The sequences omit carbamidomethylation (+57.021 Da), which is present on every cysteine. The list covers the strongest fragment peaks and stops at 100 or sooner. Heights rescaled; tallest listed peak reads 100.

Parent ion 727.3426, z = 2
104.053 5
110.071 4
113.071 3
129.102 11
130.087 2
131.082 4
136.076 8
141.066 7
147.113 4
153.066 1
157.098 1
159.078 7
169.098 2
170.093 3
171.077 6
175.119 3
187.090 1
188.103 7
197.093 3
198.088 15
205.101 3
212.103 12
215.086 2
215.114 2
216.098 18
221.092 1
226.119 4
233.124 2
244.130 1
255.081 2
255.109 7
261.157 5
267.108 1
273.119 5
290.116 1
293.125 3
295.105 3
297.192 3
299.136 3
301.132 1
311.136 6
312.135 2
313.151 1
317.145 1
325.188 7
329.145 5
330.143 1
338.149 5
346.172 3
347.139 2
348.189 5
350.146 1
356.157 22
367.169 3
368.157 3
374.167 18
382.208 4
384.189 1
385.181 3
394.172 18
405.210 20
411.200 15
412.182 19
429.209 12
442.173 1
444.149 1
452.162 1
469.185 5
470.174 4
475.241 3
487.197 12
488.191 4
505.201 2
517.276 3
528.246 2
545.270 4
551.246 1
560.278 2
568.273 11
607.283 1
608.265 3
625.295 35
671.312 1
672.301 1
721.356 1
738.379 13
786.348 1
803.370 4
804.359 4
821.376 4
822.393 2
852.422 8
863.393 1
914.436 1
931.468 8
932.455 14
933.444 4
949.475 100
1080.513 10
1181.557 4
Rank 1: GTNTMPNIGYGSNK
ID confidence: almost certain, 99%
Formula: C60H96N18O22S; Calculated monoisotopic mass: 1452.6667 Da; Share of listed intensity explained: 68%; Bonds covered: 12 of 13; Protein match: Ribosomal protein L32, putative (BN1205_108820, B6KLD4); Location: 50-63; Residues whose order the peaks leave open: G1-T2
Peak identities:
104.053 immonium M
129.102 y1-H2O
130.087 y1-NH3
131.082 a2
136.076 immonium Y
141.066 b2-H2O
147.113 y1
159.078 b2
188.103 int(TN-CO)
198.088 int(TN-H2O)
212.103 int(PN)
216.098 int(TN)
221.092 int(GY)
244.130 y2-NH3
255.109 b3-H2O
261.157 y2
273.119 b3
299.136 int(TNT-H2O)
317.145 int(TNT)
325.188 int(PNI)
346.172 a4
347.139 int(NTM)
348.189 y3
356.157 b4-H2O
374.167 b4
382.208 int(PNIG)
405.210 y4
475.241 y9++
487.197 b5-H2O
545.270 int(PNIGY)
551.246 y5-NH3
568.273 y5
607.283 y6-H2O
608.265 y6-NH3
625.295 y6
721.356 y7-NH3
738.379 y7
852.422 y8
931.468 y9-H2O
932.455 y9-NH3
949.475 y9
1080.513 y10
1181.557 y11

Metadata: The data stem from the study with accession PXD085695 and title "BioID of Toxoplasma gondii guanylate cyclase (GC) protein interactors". Sample source (organism): Toxoplasma gondii RH. Experimental condition: strain: RH; material: tachyzoites (purified from human foreskin fibroblasts); treatment: biotin 160 µM; time: 18 h; medium: D10 medium on human foreskin fibroblasts; extract: streptavidin pull-down of biotinylated proteins, on-bead trypsin digest. Digestion was done with trypsin. MS used: Q Exactive.